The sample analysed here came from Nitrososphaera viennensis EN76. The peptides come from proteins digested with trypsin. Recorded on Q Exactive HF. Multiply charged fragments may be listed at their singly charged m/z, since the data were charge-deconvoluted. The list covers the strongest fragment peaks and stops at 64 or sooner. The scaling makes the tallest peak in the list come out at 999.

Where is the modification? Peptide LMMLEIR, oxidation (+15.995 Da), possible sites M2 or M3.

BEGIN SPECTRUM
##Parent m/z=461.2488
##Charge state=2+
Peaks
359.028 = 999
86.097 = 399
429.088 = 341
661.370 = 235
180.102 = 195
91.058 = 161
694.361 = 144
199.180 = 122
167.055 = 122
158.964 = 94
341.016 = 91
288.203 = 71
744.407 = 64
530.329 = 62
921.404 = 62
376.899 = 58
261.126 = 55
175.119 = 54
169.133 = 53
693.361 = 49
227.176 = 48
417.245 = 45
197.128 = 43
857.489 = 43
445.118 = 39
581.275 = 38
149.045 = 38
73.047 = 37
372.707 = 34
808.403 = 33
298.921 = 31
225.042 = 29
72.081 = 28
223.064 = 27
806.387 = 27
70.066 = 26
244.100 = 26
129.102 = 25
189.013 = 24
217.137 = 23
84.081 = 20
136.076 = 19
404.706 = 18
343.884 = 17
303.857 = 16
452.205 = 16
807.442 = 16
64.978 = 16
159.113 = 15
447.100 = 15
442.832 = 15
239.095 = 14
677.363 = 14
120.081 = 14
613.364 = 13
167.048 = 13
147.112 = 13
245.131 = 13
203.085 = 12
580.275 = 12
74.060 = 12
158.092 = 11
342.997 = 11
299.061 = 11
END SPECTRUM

The modified site is M2, giving LM[Oxidation]MLEIR. b2+ at 261.126 and y5+ at 661.370 can be matched with the modification on M2, but not with it on M3.

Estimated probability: 0.98
Marked peaks: Imm-L/I at 86.097, y1-NH3+ at 158.092, y1+ at 175.119, b2-CH4SO+ at 197.128, b2+ at 261.126, y2+ at 288.203, y6-CH4SO++ at 372.707, y6++ at 404.706, y3+ at 417.245, y4+ at 530.329, y5+ at 661.370, y6-CH4SO+ at 744.407, y6+ at 808.403